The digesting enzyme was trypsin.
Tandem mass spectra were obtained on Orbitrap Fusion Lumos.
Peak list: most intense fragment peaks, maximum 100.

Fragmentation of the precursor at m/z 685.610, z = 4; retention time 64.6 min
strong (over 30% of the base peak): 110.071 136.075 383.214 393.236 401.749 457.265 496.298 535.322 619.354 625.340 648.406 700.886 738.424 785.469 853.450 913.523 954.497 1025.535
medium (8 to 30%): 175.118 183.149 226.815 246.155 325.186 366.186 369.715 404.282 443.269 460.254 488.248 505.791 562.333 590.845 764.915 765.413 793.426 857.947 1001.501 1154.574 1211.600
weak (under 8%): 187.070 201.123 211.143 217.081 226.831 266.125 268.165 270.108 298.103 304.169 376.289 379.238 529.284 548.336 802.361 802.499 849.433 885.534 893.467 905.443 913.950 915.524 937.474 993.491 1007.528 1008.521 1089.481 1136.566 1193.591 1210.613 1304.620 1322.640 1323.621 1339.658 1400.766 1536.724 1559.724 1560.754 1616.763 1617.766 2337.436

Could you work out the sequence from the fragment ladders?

The precursor at m/z 685.610 with charge 4+ has a neutral mass of 2738.411 Da.

y ladder, read from the C-terminal end, beginning with water plus a proton (19.018):
y1 175.118: +156.100 = R
y2 246.155: +71.037 = A
y3 383.214: +137.059 = H
y4 496.298: +113.084 = L/I
y5 625.340: +129.042 = E
y6 738.424: +113.084 = L/I
y7 853.450: +115.026 = D
y8 954.497: +101.047 = T
y9 1025.535: +71.038 = A
y10 1154.574: +129.039 = possibly E
y11 1211.600: +57.026 = G
y12 1339.658: +128.058 = Q
y? 1616.763: +277.105 = a gap, perhaps N + Y
Spacing between the final y ion and MH+: 1122.66 = a stretch of undetermined residues

Reading from the N-terminal end, the b series starts at a proton (1.007):
b1 404.282: +403.275 = V with the terminal +304.21
b2 535.322: +131.040 = M
b3 648.406: +113.084 = L/I
b4 785.469: +137.063 = H
b5 913.523: +128.054 = Q
b? 1400.766: +487.243 = a stretch of undetermined residues

The complement of y 1616.763 lies 210.14 from b 913.523: a gap, perhaps L/I + P

Partial sequence: [TMTpro]-VMLHQ{210.14}{277.105}QG{129.039}ATDLELHAR. L stands for leucine or isoleucine, which have the same mass.

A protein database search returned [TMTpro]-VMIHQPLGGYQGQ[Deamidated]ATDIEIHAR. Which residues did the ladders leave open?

PL accounts for the 210.14 gap (calc. 210.137).
GGY accounts for the 277.105 gap (calc. 277.106).
Q[Deamidated] accounts for the 129.039 gap (calc. 129.043).
The peptide's calculated mass is 2738.413 Da.

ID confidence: 99%
Peaks accounted for:
imm. H 110.071
imm. Y 136.075
y1 175.118
PL-CO internal 183.149
GQ[Deamidated] internal 187.070
PL internal 211.143
TD internal 217.081
y2 246.155
HQ internal 266.125
PLG internal 268.165
y5-H2O^2 304.169
PLGG internal 325.186
y3-NH3 366.186
y6^2 369.715
a1 376.289
y3 383.214
b4^2 393.236
b1 404.282
b5^2 457.265
PLGGY internal 488.248
y4 496.298
b6^2 505.791
b2 535.322
b7^2 562.333
b8^2 590.845
b9^2 619.354
y5 625.340
b3 648.406
b10^2 700.886
y6 738.424
b11^2 764.915
b11^2 iso1 765.413
b4 785.469
b12^2 793.426
b13-NH3^2 849.433
y7 853.450
b13^2 857.947
b14^2 893.467
y17-NH3^2 905.443
b5 913.523
y17^2 913.950
y8-NH3 937.474
y8 954.497
b16^2 1001.501
y9-H2O 1007.528
y9 1025.535
y10-H2O 1136.566
y10 1154.574
y11-H2O 1193.591
y11 1211.600
y12-NH3 1322.640
y12 1339.658
b10 1400.766
y15 1616.763
y15 iso1 1617.766